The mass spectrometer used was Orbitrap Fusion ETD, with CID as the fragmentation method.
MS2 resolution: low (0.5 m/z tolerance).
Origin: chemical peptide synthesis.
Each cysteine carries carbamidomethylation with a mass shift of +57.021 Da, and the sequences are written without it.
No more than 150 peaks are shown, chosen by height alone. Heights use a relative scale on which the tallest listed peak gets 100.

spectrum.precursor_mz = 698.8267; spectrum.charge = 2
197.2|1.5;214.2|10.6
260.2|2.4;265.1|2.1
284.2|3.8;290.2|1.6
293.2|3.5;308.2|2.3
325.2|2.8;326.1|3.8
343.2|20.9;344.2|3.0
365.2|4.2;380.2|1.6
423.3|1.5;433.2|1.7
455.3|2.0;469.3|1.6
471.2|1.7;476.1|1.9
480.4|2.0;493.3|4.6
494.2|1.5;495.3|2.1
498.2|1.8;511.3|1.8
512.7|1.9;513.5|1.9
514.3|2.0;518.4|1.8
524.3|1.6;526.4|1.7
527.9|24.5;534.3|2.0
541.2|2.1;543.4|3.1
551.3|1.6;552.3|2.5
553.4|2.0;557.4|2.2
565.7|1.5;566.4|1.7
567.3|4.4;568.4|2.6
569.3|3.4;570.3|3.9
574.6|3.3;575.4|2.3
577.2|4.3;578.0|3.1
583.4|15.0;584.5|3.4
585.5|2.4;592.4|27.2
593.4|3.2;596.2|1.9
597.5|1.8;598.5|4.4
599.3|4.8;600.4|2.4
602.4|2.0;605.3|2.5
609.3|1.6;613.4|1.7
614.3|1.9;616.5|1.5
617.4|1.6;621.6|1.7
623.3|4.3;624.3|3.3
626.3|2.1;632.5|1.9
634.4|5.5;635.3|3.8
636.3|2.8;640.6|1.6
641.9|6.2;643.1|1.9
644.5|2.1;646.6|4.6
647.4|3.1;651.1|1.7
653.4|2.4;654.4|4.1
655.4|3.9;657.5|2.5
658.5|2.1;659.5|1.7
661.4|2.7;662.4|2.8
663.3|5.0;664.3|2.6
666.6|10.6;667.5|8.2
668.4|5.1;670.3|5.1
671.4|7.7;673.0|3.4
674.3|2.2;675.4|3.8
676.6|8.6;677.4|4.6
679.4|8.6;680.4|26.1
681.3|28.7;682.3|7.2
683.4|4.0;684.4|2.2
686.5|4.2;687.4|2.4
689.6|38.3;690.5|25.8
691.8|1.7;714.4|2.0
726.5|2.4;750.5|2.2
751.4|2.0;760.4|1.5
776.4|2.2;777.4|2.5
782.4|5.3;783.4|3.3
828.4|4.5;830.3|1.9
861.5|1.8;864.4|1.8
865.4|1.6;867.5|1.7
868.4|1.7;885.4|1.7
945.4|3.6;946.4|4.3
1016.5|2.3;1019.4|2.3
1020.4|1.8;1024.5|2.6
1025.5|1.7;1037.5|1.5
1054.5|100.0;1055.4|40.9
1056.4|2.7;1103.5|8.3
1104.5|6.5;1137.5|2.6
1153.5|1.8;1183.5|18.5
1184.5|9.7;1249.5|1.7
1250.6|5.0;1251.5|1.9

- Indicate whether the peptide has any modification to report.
  Yes. To report: oxidation on M7.

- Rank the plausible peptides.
  NVEPENM(+15.99)SGYIK
Confidence: secure, 99%

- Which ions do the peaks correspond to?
  214.2 (b2), 260.2 (y2), 325.2 (b3-18), 326.1 (b3-17), 343.2 (b3), 480.4 (y4), 527.9 (y9^2), 541.2 (a5), 552.3 (b5-17), 567.3 (y5), 569.3 (b5), 583.4 (y10-18^2), 592.4 (y10^2), 689.6 (parent-18^2), 714.4 (y6), 828.4 (y7), 1054.5 (y9), 1055.4 (y9 isotope), 1137.5 (b10), 1183.5 (y10), 1184.5 (y10 isotope), 1250.6 (b11), 1251.5 (b11 isotope)

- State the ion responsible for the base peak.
  m/z 1054.5 is identified as y9, representing the last 9 residues (PENMSGYIK), charge 1+.

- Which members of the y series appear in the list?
  y2, y4, y5, y6, y7, y9 and y10.